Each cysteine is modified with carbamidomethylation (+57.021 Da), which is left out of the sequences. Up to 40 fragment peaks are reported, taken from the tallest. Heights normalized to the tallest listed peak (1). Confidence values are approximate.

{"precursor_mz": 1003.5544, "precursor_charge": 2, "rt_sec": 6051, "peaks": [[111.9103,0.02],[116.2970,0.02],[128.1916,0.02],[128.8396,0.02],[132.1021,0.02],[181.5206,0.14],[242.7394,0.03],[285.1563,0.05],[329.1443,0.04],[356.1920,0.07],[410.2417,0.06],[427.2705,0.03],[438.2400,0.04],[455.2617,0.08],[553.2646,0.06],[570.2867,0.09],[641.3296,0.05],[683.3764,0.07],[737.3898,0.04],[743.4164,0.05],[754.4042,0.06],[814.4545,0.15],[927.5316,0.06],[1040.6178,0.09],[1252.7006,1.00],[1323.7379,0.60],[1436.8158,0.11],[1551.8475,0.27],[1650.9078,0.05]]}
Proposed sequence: AGLNVDIAPDLIANQLNVR, probability 0.99
Modifications: none; Elemental formula: C87H148N26O28; Monoisotopic mass: 2005.0956 Da; Mass error: -0.7 ppm; Explained intensity: 88%; Backbone bonds with an ion: 9 of 18; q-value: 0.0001; Source protein: Protease Do-like 8 (KIW84_011892, A0A9D5BG97); Position in protein: 349-367; Measured neutral mass: 2005.094 Da; Order taken from the database: A1-N4, P9-D10, N14-R19
Peak annotations: 1252.7006 = y11; 1323.7379 = y12; 1551.8475 = y14; 814.4545 = y7; 1436.8158 = y13; 1040.6178 = y9; 570.2867 = b6; 455.2617 = b5; 683.3764 = b7; 356.1920 = b4; 754.4042 = b8; 927.5316 = y8; 553.2646 = b6-NH3; 1650.9078 = y15; 285.1563 = int. GLN; 743.4164 = y6; 329.1443 = int. NVD; 438.2400 = b5-NH3; 737.3898 = b8-NH3

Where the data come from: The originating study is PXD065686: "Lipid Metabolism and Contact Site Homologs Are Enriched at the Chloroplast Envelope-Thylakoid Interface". In terms of species, the sample is from Lathyrus oleraceus. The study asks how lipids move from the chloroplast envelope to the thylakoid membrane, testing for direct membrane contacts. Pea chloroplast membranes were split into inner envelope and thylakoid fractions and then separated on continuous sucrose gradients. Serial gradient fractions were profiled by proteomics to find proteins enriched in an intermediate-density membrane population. The sample: material: chloroplast membrane fraction; extract: sucrose gradient membrane fraction, in-gel tryptic digest. The proteins had been digested by trypsin. Instrument = Orbitrap Eclipse.